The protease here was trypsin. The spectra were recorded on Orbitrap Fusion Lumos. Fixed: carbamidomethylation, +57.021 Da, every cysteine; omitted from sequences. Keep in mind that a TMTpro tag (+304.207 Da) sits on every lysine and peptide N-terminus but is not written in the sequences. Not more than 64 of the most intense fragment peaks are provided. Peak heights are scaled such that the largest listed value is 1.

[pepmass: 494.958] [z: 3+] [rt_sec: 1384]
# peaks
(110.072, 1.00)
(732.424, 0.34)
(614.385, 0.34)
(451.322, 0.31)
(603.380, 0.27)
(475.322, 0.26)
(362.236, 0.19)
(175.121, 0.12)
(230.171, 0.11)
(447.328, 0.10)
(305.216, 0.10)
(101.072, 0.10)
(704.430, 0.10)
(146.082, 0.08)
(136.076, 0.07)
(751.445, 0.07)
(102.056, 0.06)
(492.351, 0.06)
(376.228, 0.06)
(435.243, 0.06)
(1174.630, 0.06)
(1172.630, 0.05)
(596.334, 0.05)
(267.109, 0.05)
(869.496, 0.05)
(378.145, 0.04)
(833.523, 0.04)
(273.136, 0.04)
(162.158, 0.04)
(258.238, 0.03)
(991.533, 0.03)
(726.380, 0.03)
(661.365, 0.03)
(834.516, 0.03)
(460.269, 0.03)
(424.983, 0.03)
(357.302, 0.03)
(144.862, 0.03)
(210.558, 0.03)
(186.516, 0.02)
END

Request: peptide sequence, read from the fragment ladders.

Taking the precursor at m/z 494.958 with its charge of 3+, we get a neutral mass of 1481.852 Da.

y ladder as read from the C-terminus, with water plus a proton (19.018) as the base:
y1 451.322: +432.304 = K(+304.21)
y2 614.385: +163.063 = Y
y3 751.445: +137.060 = H
From the last y ion to the whole peptide (MH+): 731.41 = an unassigned stretch

b series read N-terminus first; origin at a proton (1.007):
b1 362.236: +361.229 = G with the terminal +304.21
b2 475.322: +113.086 = L/I
b3 603.380: +128.058 = Q
b4 732.424: +129.044 = E
Step from the last b ion to MH+ less water: 732.42 = an unassigned stretch

For the matched peptide, GIQEHYK, the calculated mass is 1481.849 Da. The mass differences alone cannot distinguish L from I.

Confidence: 0.99
Fragment ions: 101.072: imm. Q; 102.056: imm. E; 110.072: imm. H; 136.076: imm. Y; 267.109: internal EH; 305.216: cleaved tag; 362.236: b1; 376.228: y3^2; 435.243: b5^2; 447.328: a2; 451.322: y1; 475.322: b2; 603.380: b3; 614.385: y2; 704.430: a4; 732.424: b4; 751.445: y3